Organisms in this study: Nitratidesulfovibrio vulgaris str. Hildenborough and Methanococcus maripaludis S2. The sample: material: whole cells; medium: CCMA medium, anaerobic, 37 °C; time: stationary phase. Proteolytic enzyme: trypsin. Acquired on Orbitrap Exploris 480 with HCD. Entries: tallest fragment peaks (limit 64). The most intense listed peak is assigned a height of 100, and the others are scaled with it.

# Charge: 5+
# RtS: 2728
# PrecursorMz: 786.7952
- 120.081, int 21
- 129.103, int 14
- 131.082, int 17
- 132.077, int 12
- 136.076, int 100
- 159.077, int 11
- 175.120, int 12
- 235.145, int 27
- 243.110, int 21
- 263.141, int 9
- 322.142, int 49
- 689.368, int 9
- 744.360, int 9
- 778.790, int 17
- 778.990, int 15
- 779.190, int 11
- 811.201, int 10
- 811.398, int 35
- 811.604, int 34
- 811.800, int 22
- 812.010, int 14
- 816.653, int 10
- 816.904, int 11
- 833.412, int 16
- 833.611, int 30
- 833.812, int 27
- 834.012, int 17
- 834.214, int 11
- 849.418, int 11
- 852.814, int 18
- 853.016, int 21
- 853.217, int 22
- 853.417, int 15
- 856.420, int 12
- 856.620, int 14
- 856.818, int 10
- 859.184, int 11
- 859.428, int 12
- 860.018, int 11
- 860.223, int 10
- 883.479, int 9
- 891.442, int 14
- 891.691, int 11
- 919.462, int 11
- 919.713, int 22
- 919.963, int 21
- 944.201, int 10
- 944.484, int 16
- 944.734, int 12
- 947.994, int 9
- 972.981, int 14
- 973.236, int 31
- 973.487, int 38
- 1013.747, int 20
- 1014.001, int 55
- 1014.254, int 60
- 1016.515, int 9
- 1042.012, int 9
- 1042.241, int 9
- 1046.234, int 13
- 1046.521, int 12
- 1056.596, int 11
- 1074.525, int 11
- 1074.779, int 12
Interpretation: AGLKEGNFGAAFGNVDENMLEGFALYGTPEEVVEKVK [60%]
Fragment assignments: 1056.596 [y(9)+]; 689.368 [y(12)++]; 883.479 [y(16)++]; 947.994 [y(17)++]; 1016.515 [b(11)+]; 129.103 [y(1)-H2O+]; 120.081 [imm(F)]; 136.076 [imm(Y)]